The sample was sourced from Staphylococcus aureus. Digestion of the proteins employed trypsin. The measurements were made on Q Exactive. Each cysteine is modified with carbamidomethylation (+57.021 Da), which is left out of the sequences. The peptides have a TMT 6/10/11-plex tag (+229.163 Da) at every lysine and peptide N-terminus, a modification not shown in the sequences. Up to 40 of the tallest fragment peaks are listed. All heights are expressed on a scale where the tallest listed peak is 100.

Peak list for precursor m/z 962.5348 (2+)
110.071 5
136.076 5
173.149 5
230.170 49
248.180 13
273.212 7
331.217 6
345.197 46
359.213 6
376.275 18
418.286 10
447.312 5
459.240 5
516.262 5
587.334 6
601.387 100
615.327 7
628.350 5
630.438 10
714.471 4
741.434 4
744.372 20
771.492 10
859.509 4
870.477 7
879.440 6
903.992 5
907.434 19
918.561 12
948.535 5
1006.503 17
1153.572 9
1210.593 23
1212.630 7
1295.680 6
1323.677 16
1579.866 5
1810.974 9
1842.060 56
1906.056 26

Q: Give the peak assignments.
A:
601.39	y4
230.17	intact tag
345.20	b1
1210.59	b9
744.37	b5
907.43	b6
376.28	y1
1006.50	b7
1323.68	b10
918.56	y7
771.49	y6
1153.57	b8
615.33	b4
1295.68	a10
587.33	a4
879.44	a6
136.08	immonium Y
1579.87	y13
459.24	b2
447.31	y2
516.26	b3
714.47	y5

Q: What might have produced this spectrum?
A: N(deam)NGVEYVFGIPGAK
Confidence: 99%

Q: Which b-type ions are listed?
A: b1, b2, b3, b4, b5, b6, b7, b8, b9 and b10.